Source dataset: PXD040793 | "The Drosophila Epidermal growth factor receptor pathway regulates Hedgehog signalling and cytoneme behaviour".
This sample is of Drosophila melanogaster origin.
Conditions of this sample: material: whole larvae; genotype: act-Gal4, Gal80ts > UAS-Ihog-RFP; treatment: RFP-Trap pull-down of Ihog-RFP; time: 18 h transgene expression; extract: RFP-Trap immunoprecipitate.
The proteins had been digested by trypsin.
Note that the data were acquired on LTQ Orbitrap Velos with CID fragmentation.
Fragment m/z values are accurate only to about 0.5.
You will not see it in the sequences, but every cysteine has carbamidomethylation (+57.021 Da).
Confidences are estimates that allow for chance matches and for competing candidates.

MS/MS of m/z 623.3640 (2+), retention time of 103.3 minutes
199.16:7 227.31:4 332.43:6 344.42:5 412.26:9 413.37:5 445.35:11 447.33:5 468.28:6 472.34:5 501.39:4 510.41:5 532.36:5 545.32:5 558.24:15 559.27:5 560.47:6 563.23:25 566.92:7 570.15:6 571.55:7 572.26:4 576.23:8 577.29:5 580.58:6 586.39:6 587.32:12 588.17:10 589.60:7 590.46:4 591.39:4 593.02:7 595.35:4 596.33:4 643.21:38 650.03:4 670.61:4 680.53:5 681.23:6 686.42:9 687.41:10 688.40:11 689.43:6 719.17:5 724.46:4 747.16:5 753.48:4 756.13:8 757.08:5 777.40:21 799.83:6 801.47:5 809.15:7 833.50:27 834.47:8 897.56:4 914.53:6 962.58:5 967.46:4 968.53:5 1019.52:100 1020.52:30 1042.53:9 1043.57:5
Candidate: LIGEFQLLQGK [confident, 99%]
Modified residues: none | Precursor error: +0.5 ppm | Matched intensity: 45% | Bond coverage: 8 of 10 | Protein: Isovaleryl-CoA dehydrogenase, mitochondrial (Ivd, Q9VSL9) | Location: 312-322 | Organism: Drosophila melanogaster | Neutral mass: 1244.713 Da | Residues whose order the peaks leave open: G10-K11
Annotation: 199.16 = a2, 227.31 = b2, 445.35 = y4, 558.24 = y5, 559.27 = y5 M+1, 560.47 = b5, 686.42 = y6, 688.40 = b6, 689.43 = b6 M+1, 801.47 = b7, 833.50 = y7, 834.47 = y7 M+1, 897.56 = b8-NH3, 914.53 = b8, 962.58 = y8, 1019.52 = y9, 1020.52 = y9 M+1, 1042.53 = b9, 1043.57 = b9 M+1